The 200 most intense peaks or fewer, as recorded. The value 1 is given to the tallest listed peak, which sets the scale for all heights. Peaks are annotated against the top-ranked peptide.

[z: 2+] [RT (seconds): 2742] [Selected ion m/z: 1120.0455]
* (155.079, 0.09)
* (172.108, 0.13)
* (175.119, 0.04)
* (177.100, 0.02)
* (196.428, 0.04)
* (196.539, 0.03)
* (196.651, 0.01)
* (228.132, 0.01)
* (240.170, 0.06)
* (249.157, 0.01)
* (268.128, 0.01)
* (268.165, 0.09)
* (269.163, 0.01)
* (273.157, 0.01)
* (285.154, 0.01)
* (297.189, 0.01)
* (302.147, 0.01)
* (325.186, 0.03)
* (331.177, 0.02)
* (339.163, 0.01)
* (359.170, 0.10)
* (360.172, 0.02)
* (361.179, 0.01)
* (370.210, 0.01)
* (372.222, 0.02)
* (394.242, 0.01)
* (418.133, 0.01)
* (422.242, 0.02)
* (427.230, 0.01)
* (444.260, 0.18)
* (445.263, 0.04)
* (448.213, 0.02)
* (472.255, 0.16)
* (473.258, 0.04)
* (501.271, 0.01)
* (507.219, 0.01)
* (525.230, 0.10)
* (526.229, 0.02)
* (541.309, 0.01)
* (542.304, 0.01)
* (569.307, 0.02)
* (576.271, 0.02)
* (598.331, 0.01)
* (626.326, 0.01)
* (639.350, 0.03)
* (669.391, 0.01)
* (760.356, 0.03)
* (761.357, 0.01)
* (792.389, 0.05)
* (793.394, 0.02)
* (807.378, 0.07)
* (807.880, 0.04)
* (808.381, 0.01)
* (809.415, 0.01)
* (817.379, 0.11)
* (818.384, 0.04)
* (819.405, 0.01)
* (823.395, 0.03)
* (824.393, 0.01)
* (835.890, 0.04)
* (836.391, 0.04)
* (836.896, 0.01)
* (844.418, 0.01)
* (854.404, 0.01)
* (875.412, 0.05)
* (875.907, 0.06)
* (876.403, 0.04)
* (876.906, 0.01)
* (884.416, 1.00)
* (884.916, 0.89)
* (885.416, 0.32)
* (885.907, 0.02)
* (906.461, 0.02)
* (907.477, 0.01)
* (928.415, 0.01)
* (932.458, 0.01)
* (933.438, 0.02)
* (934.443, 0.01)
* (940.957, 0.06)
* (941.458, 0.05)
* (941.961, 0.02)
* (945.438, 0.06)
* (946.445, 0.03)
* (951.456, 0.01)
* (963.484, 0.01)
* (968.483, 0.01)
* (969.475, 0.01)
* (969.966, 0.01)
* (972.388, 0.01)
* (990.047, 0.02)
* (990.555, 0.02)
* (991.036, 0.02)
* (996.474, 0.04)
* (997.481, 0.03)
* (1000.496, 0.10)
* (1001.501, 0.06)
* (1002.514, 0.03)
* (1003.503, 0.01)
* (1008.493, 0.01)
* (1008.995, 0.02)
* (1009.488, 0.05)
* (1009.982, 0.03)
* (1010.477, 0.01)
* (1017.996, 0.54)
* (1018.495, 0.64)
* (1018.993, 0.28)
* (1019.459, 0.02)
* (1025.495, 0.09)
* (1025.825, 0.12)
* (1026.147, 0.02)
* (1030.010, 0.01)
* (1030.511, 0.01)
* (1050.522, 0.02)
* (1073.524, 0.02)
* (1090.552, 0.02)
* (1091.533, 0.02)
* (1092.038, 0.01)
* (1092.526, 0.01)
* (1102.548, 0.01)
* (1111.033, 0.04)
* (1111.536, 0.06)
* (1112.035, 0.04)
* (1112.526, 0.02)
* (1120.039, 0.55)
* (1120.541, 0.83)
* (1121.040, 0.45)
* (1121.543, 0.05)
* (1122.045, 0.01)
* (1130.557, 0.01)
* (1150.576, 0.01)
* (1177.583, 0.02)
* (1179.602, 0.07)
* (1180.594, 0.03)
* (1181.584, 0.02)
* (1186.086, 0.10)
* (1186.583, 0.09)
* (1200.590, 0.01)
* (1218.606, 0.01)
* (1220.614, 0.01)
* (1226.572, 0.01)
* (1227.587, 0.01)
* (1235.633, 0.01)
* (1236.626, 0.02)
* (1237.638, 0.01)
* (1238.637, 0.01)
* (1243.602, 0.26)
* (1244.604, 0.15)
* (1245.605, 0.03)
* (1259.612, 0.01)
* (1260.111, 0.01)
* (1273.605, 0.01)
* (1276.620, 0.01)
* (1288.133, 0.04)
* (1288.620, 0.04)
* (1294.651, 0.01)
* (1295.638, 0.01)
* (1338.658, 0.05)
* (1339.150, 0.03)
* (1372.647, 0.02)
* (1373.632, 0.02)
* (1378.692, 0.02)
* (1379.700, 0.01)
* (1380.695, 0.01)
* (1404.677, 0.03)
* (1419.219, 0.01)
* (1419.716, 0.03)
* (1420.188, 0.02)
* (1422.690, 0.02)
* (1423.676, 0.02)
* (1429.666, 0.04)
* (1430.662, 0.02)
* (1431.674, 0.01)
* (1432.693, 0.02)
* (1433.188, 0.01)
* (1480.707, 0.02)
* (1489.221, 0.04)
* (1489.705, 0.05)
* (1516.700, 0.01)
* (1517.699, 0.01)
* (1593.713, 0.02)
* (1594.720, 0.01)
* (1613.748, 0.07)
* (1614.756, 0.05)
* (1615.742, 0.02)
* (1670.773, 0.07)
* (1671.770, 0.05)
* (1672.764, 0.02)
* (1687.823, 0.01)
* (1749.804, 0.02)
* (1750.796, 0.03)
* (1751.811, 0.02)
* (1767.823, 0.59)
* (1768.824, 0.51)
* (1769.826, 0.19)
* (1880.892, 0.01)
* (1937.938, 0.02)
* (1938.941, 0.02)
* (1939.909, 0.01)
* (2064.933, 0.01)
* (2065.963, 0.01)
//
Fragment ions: 175.119 [y1], 448.213 [y4], 576.271 [y6], 760.356 [y8], 817.379 [y9], 945.438 [y10], 1073.524 [y11], 1130.557 [y12], 1243.602 [y13], 1372.647 [y14], 1429.666 [y15], 1516.700 [y16], 1613.748 [y17], 807.378 [y17²⁺], 1670.773 [y18], 835.890 [y18²⁺], 1767.823 [y19], 884.416 [y19²⁺], 1880.892 [y20], 940.957 [y20²⁺], 1937.938 [y21], 969.475 [y21²⁺], 1017.996 [y22²⁺], 1091.533 [y23²⁺], 302.147 [b3], 359.170 [b4], 472.255 [b5], 569.307 [b6], 626.326 [b7], 996.474 [b11], 1294.651 [b14], 1422.690 [b15], 928.415 [y10-NH3], 1226.572 [y13-NH3], 1749.804 [y19-H2O], 1750.796 [y19-NH3], 875.412 [y19-H2O²⁺], 875.907 [y19-NH3²⁺], 1008.995 [y22-H2O²⁺], 1009.488 [y22-NH3²⁺], 1276.620 [b14-H2O], 1404.677 [b15-H2O], 823.395 [b18-H2O²⁺], 177.100 [a2], 331.177 [a4], 444.260 [a5], 541.309 [a6], 598.331 [a7], 968.483 [a11], 1111.033 [p-H2O²⁺], 1120.039 [p²⁺], 268.165 [internal PGL], 325.186 [internal GLPG], 339.163 [internal PGPS], 422.242 [internal PGLPG], 427.230 [internal P(+15.99)GKQ], 525.230 [internal PGPSGE], 360.172 [b4 M+1], 445.263 [a5 M+1], 473.258 [b5 M+1], 526.229 [internal PGPSGE M+1], 761.357 [y8 M+1], 807.880 [y17²⁺ M+1], 808.381 [y17²⁺ M+2], 818.384 [y9 M+1], 836.391 [y18²⁺ M+1], 836.896 [y18²⁺ M+2], 876.403 [y19-NH3²⁺ M+1], 876.906 [y19-NH3²⁺ M+2], 884.916 [y19²⁺ M+1], 885.416 [y19²⁺ M+2], 941.458 [y20²⁺ M+1], 941.961 [y20²⁺ M+2], 946.445 [y10 M+1], 997.481 [b11 M+1], 1009.982 [y22-NH3²⁺ M+1], 1010.477 [y22-NH3²⁺ M+2], 1018.495 [y22²⁺ M+1], 1018.993 [y22²⁺ M+2], 1092.038 [y23²⁺ M+1], 1111.536 [p-H2O²⁺ M+1], 1112.035 [p-H2O²⁺ M+2], 1120.541 [p²⁺ M+1], 1121.040 [p²⁺ M+2], 1121.543 [p²⁺ M+3], 1244.604 [y13 M+1], 1245.605 [y13 M+2], 1430.662 [y15 M+1], 1431.674 [y15 M+2], 1517.699 [y16 M+1], 1614.756 [y17 M+1], 1671.770 [y18 M+1], 1672.764 [y18 M+2], 1751.811 [y19-NH3 M+1], 1768.824 [y19 M+1], 1769.826 [y19 M+2], 1938.941 [y21 M+1]
Interpretation: GFPGLPGPSGEP(+15.99)GKQGPSGASGER
Conf.: 75%
Measured neutral mass: 2238.076 Da

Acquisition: Sample organism: Homo sapiens. Sample conditions: material: healthy skin; clinical group: healthy volunteer. Peptides were produced with trypsin as the protease. Precursors were fragmented using HCD; instrument: Q Exactive.